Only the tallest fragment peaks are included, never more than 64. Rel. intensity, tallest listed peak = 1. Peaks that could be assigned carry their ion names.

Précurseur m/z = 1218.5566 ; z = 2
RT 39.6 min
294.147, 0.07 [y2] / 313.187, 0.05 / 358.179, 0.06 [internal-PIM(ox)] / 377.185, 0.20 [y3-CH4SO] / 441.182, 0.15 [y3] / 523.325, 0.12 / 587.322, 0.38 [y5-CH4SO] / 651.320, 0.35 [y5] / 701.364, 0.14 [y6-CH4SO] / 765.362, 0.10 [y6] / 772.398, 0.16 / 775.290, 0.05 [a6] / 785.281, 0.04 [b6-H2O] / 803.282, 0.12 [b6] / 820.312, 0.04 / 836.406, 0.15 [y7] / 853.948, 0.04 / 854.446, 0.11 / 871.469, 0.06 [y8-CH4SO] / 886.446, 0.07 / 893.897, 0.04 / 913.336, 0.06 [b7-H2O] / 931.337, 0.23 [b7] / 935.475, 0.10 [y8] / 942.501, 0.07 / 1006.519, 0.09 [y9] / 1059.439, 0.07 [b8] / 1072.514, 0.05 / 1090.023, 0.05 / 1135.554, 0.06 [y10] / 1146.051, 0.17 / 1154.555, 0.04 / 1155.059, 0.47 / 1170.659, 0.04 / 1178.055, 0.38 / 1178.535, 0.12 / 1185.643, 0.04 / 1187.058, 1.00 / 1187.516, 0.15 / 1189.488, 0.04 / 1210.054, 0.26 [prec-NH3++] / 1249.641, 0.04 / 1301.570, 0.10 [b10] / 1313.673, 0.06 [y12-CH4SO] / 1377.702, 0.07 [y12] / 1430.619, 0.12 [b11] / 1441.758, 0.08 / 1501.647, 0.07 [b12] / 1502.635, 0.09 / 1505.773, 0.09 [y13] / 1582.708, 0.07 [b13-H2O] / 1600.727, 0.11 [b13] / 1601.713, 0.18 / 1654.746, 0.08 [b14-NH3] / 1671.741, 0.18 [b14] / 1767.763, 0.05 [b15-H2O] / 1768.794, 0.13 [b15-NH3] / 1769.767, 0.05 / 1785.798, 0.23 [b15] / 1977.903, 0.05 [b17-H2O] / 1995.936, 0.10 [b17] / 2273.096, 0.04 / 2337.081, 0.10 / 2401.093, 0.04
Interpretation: EEYEDHQKELEAVANPIM(ox)M(ox)K - 0.99
Molecular formula: C103H162N26O38S2
Intensity explained: 52%
Backbone bonds with an ion: 11 of 19
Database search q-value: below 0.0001
Stretches of unproven order: E1-H6, E9-L10, P16-I17, M19-K20

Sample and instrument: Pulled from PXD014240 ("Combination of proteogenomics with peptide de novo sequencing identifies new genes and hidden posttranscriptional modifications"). Sample: Sordaria macrospora. Recorded for this sample: strain: R19027 (wild type); genotype: wild type; genome: PRJNA391581; material: mycelium; time: 7 days; medium: BMM liquid medium; method: trypsin digestion, pH 8. The sample was digested using trypsin.